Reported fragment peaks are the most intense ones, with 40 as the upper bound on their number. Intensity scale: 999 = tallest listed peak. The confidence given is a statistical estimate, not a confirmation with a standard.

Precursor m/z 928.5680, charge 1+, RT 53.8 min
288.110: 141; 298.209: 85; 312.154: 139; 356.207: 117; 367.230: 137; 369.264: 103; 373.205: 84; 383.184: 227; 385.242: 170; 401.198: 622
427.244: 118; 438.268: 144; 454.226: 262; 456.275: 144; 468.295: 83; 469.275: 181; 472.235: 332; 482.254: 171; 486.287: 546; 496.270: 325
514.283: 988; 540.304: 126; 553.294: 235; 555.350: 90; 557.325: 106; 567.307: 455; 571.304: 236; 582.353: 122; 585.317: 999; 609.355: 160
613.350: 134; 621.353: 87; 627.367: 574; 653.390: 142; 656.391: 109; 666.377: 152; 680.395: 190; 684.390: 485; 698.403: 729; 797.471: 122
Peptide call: IESAIIAVL (low, 55%) / IASEIIGLL (very low, 30%) / LGTELALVL (very low, 15%)
Precursor neutral mass: 927.561 Da
Fragment annotation for the first candidate:
288.110: 141 ?; 298.209: 85 AII internal; 312.154: 139 ?; 356.207: 117 ?; 367.230: 137 ?; 369.264: 103 ?; 373.205: 84 a4; 383.184: 227 ?; 385.242: 170 SAII internal; 401.198: 622 b4
427.244: 118 ?; 438.268: 144 ?; 454.226: 262 ?; 456.275: 144 ?; 468.295: 83 ?; 469.275: 181 ?; 472.235: 332 ?; 482.254: 171 ?; 486.287: 546 a5; 496.270: 325 b5-H2O
514.283: 988 b5; 540.304: 126 ?; 553.294: 235 ?; 555.350: 90 ?; 557.325: 106 ?; 567.307: 455 ?; 571.304: 236 ?; 582.353: 122 ?; 585.317: 999 ?; 609.355: 160 b6-H2O
613.350: 134 ?; 621.353: 87 ?; 627.367: 574 b6; 653.390: 142 ?; 656.391: 109 ?; 666.377: 152 ?; 680.395: 190 b7-H2O; 684.390: 485 ?; 698.403: 729 b7; 797.471: 122 b8

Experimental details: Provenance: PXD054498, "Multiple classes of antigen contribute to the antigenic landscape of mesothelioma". Taxon: Homo sapiens. Sample conditions: material: pleural effusion cells; clinical group: epithelioid malignant pleural mesothelioma; extract: HLA class I peptides (W6/32 immunoprecipitation). Protease digestion: not performed. Spectra were acquired on Bruker Daltonics timsTOF series.